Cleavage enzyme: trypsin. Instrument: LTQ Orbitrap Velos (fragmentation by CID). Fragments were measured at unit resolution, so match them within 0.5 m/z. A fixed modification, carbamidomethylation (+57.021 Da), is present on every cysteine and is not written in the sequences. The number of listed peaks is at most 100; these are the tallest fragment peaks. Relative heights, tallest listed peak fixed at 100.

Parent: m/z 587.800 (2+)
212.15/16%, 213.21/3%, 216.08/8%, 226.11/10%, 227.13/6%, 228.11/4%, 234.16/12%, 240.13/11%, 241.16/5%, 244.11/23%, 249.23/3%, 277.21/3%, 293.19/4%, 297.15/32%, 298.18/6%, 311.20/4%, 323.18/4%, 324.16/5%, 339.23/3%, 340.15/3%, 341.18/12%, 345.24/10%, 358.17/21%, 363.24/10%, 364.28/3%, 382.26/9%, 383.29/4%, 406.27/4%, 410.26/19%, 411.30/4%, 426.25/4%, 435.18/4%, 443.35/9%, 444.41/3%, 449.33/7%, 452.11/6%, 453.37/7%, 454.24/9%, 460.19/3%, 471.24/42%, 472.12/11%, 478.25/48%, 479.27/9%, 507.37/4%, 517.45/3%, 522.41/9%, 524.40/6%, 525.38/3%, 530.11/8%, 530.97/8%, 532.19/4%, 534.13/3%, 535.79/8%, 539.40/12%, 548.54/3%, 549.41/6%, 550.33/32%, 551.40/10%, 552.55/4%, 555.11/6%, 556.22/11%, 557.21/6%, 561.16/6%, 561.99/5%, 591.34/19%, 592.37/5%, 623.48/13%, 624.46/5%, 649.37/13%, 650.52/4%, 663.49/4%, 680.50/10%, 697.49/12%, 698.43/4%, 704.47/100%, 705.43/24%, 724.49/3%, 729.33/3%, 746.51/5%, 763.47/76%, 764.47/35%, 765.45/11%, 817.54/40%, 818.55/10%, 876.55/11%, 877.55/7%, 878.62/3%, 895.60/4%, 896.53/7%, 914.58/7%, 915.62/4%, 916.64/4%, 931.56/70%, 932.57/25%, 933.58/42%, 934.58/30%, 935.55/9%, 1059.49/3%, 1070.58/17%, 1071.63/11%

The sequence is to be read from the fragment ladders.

The precursor ion (m/z 587.800, charge 2+) has a neutral mass of 1173.585 Da.

y ladder as read from the C-terminus, with water plus a proton (19.018) as the base:
y2 234.16: +215.14 = tentatively K/Q + S, or N + T, order unknown
y3 363.24: +129.08 = E
y4 478.25: +115.01 = D
y5 591.34: +113.09 = L/I
y6 704.47: +113.13 = L/I
y7 817.54: +113.07 = L/I
y8 931.56: +114.02 = N
From the last y ion to the intact peptide (MH+): 243.03 = tentatively D + K/Q, or E + N, or G + W, or R + S, order unknown

b ions, from the N-terminus, starting at a proton (1.007):
b2 244.11: +243.10 = tentatively D + K/Q, or E + N, or G + W, or R + S, order unknown
b3 358.17: +114.06 = N
b4 471.24: +113.07 = L/I
b6 697.49: +226.25 = tentatively E + P, or L/I + L/I, order unknown

These singly charged ions give only part of the sequence: [gap 243.10]NLLLDE[gap 215.14]. Mass does not tell L from I, so L stands for either.

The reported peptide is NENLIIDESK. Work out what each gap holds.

243.10: NE, 243.086 by calculation
215.14: SK, 215.127 by calculation
Total: 1173.588 Da calculated, 1173.585 Da from the precursor.

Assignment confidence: 0.99
Annotation:
m/z 226.11: b2-H2O
m/z 234.16: y2
m/z 244.11: b2
m/z 340.15: b3-H2O
m/z 341.18: b3-NH3
m/z 345.24: y3-H2O
m/z 358.17: b3
m/z 363.24: y3
m/z 364.28: y3 isotope
m/z 443.35: a4
m/z 454.24: b4-NH3
m/z 460.19: y4-H2O
m/z 471.24: b4
m/z 472.12: b4 isotope
m/z 478.25: y4
m/z 479.27: y4 isotope
m/z 591.34: y5
m/z 592.37: y5 isotope
m/z 697.49: b6
m/z 698.43: b6 isotope
m/z 704.47: y6
m/z 705.43: y6 isotope
m/z 817.54: y7
m/z 818.55: y7 isotope
m/z 914.58: y8-NH3
m/z 915.62: y8-NH3 isotope
m/z 931.56: y8
m/z 932.57: y8 isotope